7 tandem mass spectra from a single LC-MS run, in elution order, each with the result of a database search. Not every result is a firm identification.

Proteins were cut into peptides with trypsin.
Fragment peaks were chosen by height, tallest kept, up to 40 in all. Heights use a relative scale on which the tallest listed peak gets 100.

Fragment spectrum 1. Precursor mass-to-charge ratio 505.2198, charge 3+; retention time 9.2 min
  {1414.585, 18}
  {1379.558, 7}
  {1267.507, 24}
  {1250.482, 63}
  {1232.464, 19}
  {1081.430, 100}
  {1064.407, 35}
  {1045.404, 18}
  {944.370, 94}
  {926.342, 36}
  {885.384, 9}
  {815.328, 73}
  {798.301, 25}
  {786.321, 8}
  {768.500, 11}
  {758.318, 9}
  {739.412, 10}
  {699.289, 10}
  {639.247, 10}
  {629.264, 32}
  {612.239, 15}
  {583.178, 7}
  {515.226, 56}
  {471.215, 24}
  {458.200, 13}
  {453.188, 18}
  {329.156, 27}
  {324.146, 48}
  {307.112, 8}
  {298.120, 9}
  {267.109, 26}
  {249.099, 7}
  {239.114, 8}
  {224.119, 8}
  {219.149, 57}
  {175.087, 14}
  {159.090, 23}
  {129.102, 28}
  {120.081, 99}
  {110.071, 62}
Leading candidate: VFWHEGENGED[-18.0106]GR (prob. 85%)
PTMs: dehydration on D11
Theoretical neutral mass: 1512.6382 Da
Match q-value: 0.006
Identified fragments:
- immonium H, 110.07
- immonium F, 120.08
- immonium W, 159.09
- a2, 219.15
- int(HE-CO), 239.11
- int(HE-H2O), 249.10
- int(HE), 267.11
- int(WH), 324.15
- y3, 329.16
- int(WHE), 453.19
- y4, 458.20
- int(FWH), 471.22
- y5, 515.23
- y6-NH3, 612.24
- y6, 629.26
- y8-NH3, 798.30
- y8, 815.33
- b7, 885.38
- y9, 944.37
- y10-NH3, 1064.41
- y10, 1081.43
- y11-NH3, 1250.48
- y11, 1267.51
- y12, 1414.59

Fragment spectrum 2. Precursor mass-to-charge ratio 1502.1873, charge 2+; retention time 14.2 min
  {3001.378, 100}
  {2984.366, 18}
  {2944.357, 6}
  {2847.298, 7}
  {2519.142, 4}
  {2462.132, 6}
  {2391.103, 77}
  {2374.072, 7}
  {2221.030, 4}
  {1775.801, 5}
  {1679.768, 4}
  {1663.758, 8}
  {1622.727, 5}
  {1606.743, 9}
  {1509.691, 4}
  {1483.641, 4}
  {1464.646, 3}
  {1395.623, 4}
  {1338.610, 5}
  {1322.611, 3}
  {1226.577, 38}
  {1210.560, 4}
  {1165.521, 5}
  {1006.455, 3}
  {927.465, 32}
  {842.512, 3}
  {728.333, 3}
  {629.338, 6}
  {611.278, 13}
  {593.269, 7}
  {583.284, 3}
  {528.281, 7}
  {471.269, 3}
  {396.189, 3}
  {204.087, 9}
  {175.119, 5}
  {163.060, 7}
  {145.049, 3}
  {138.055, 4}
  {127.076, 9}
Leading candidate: GPP[+15.9949]GAVGAP[+15.9949]GP[+15.9949]QGFQGPAGEP[+15.9949]GEP[+15.9949]GQTGPAGAR (prob. 15%) or GPP[+15.9949]GAVGAP[+15.9949]GPQGFQGP[+15.9949]AGEP[+15.9949]GEP[+15.9949]GQTGPAGAR (prob. 15%)
Positional isomers that this scan does not fully resolve.
Identified fragments (best match):
- y1, 175.12
- b5, 396.19
- y5, 471.27
- y7, 629.34
- y10, 927.47
- y13, 1226.58
- y15-NH3, 1395.62

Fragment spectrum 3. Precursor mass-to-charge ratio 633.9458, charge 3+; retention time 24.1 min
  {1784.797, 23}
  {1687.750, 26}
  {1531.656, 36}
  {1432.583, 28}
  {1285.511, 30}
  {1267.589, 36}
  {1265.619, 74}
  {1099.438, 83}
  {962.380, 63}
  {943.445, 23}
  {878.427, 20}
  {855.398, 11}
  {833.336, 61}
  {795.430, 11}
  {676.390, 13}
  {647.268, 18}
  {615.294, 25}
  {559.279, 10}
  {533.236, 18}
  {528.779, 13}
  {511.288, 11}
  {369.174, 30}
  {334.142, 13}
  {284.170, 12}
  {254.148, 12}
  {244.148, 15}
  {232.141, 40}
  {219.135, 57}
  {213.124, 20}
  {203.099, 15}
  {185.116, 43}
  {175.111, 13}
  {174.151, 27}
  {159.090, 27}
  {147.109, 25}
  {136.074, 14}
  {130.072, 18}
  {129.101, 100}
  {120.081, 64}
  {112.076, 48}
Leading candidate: DPK[+27.9949]VFWHEGENGEDGR (prob. 60%) or [+27.9949]-DPKVFWHEGENGEDGR (prob. 30%)
Positional isomers that this scan does not fully resolve.
Identified fragments (best match):
- immonium F, 120.08
- immonium W, 159.09
- y2, 232.14
- int(PK[+27.9949]), 254.15
- b3, 369.17
- y5, 533.24
- y6, 647.27
- y8, 833.34
- y9, 962.38
- y10, 1099.44
- y11, 1285.51
- y12, 1432.58
- y13, 1531.66
- y14, 1687.75
- y15, 1784.80

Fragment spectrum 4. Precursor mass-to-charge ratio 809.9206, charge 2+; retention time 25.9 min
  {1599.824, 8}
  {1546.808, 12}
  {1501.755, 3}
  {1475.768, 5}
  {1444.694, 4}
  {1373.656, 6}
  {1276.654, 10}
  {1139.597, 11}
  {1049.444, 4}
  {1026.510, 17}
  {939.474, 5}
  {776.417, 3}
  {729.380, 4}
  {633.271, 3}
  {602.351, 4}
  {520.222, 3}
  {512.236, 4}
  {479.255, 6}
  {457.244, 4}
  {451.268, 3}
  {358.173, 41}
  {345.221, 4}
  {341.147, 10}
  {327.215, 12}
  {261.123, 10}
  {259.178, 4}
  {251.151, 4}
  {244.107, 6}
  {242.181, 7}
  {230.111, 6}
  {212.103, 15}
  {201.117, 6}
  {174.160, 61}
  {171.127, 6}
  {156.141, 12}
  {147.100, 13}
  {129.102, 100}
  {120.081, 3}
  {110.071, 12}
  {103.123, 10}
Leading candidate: EVLHLSYSSPTSGIK picked at isotope +1 (prob. 85%)
PTMs: none
Theoretical neutral mass: 1616.8410 Da
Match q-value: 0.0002
Identified fragments:
- immonium H, 110.07
- y1-H2O, 129.10
- a4, 451.27
- b4, 479.26
- y6, 602.35
- y8, 776.42
- y9, 939.47
- y10, 1026.51
- y11, 1139.60
- y12, 1276.65

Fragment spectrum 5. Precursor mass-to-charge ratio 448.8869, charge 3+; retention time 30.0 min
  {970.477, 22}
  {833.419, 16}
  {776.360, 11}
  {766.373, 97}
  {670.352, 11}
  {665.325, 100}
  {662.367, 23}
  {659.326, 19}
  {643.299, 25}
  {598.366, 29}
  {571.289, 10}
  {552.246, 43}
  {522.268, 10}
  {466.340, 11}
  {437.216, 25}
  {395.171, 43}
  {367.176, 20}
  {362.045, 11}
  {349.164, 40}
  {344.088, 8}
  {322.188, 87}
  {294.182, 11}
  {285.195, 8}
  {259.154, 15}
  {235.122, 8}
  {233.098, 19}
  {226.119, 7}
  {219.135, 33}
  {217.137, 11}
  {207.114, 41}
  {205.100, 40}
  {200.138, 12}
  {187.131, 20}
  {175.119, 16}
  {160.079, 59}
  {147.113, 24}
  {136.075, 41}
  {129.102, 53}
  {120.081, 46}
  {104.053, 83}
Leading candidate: MLEHYVNYFK picked at isotope +1 (prob. 95%)
PTMs: none
Theoretical neutral mass: 1342.6380 Da
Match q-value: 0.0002
Identified fragments:
- immonium M, 104.05
- immonium F, 120.08
- y1-H2O, 129.10
- immonium Y, 136.08
- y1, 147.11
- a2, 217.14
- y2, 294.18
- y8+++, 367.18
- y4, 571.29
- y5, 670.35
- y6, 833.42
- y7, 970.48

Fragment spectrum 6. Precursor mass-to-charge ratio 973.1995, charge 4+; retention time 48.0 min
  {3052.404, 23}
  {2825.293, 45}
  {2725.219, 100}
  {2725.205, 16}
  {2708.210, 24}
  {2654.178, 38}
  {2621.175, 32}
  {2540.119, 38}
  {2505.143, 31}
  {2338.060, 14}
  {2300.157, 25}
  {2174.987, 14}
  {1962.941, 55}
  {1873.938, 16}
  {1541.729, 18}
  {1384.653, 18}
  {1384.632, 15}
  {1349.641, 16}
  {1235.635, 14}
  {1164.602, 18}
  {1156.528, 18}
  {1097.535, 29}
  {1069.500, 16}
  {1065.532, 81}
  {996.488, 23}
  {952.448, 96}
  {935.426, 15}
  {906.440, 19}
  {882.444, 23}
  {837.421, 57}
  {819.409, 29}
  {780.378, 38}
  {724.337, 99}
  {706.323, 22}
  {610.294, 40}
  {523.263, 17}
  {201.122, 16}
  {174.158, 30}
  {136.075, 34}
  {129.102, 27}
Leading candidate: GPSQAQHISYSLDGGYTFQHYSDNAVLDINSSNFR picked at isotope +1 (prob. 55%) or GPSQAQHISYSLDGGYTFQHYSDN[+0.9840]AVLDINSSNFR (prob. 25%)
The extra dalton could be deamidation or an isotope peak.
Identified fragments (best match):
- immonium Y, 136.08
- int(IS), 201.12
- y4, 523.26
- y5, 610.29
- b7, 706.32
- y6, 724.34
- b8, 819.41
- y7, 837.42
- b9, 906.44
- y8-NH3, 935.43
- y8, 952.45
- y9, 1065.53
- b10, 1069.50
- b11, 1156.53
- y10, 1164.60
- y11, 1235.64
- b13, 1384.65
- b20, 2174.99
- b21, 2338.06
- y22, 2505.14
- b23, 2540.12
- b24, 2654.18
- b25-NH3, 2708.21
- b25, 2725.21
- b28, 3052.40

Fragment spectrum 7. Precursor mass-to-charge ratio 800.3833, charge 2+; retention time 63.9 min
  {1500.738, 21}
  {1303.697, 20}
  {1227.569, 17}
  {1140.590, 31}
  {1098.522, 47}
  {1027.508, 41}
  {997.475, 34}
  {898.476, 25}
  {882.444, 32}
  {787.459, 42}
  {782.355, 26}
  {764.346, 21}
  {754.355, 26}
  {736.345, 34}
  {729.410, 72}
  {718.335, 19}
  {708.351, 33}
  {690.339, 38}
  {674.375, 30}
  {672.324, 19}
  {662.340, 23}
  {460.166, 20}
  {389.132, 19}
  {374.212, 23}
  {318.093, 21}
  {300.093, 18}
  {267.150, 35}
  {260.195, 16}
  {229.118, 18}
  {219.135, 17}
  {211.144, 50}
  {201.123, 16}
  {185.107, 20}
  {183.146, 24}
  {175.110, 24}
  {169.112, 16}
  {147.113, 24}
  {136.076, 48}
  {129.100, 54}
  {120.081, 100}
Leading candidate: DSDAAIEFIN[+0.9840]NYVK (prob. 40%) or DSDAAIEFINN[+0.9840]YVK (prob. 35%)
Positional isomers that this scan does not fully resolve.
Identified fragments (best match):
- immonium F, 120.08
- immonium Y, 136.08
- y1, 147.11
- b3, 318.09
- b4, 389.13
- b5, 460.17
- y12-H2O++, 690.34
- y7, 898.48
- y8, 1027.51
- y9, 1140.59